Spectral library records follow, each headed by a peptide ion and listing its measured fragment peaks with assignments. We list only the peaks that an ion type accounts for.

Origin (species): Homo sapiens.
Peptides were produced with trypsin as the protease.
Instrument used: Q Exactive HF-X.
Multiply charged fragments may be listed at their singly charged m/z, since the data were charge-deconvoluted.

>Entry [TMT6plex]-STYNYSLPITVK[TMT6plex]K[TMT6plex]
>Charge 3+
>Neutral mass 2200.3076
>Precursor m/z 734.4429
#m/z, Abundance, Annotation
136.076, 32, immonium Y
183.150, 7, internal LP-CO
211.145, 4, internal LP
230.171, 100, cleaved tag
250.121, 3, internal YN-CO
278.114, 5, internal YN
289.208, 6, a1
294.182, 4, internal PIT-H2O
312.192, 4, internal PIT
317.203, 13, b1
376.277, 24, y1
390.255, 4, a2
418.251, 13, b2
553.319, 6, a3
581.314, 14, b3
667.362, 4, a4
695.358, 36, b4
768.523, 4, internal PITVK[TMT6plex]
830.426, 6, a5
832.604, 9, y3
858.422, 17, b5
917.459, 5, a6
927.444, 13, b6-H2O
933.652, 26, y4
945.454, 30, b6
1030.543, 5, a7
1040.526, 8, b7-H2O
1046.738, 7, y5
1058.539, 15, b7
1143.790, 76, y6
1343.911, 3, y8
Probability: 0.99

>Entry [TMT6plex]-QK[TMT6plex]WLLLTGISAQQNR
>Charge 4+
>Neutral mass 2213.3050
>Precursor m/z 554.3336
#m/z, Abundance, Annotation
101.071, 6, immonium Q
112.087, 3, immonium R-NH3
158.093, 4, y1-NH3
159.077, 7, internal TG
159.092, 5, immonium W
175.120, 16, y1
200.104, 2, internal AQ
230.171, 29, cleaved tag
272.136, 4, y2-NH3
289.163, 5, y2
358.230, 3, b1
400.195, 3, y3-NH3
417.222, 12, y3
527.270, 5, y4-H2O
528.254, 8, y4-NH3
545.281, 18, y4
616.318, 17, y5
686.322, 3, y6-NH3
703.350, 39, y6
715.489, 14, b2
873.456, 5, y8
873.574, 16, a3
901.568, 39, b3
974.505, 3, y9
986.658, 22, a4
1014.653, 95, b4
1099.745, 14, a5
1127.738, 100, b5
1212.827, 6, a6
1240.822, 33, b6
1323.859, 8, b7-H2O
1341.871, 13, b7
1380.882, 17, b8-H2O
1398.892, 19, b8
Probability: 0.99

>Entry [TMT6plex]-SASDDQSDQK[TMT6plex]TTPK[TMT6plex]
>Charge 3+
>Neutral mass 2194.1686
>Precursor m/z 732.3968
#m/z, Abundance, Annotation
230.171, 100, cleaved tag
289.208, 8, a1
317.203, 21, b1
360.245, 7, a2
376.277, 15, y1
388.240, 13, b2
473.330, 74, y2
475.272, 6, b3
574.377, 14, y3
590.300, 31, b4
675.426, 17, y4
705.327, 42, b5
833.386, 7, b6
1032.684, 10, y5
1035.446, 41, b8
1143.719, 18, y6-NH3
1160.743, 73, y6
1163.504, 6, b9
1275.772, 5, y7
1362.804, 8, y8
1473.839, 9, y9-NH3
1490.862, 22, y9
1492.770, 8, a10
1520.765, 12, b10
1603.800, 4, b11-H2O
1605.890, 18, y10
1621.811, 8, b11
1694.864, 7, a12
1704.846, 6, b12-H2O
1722.858, 11, b12
1807.949, 7, y12
Probability: 0.99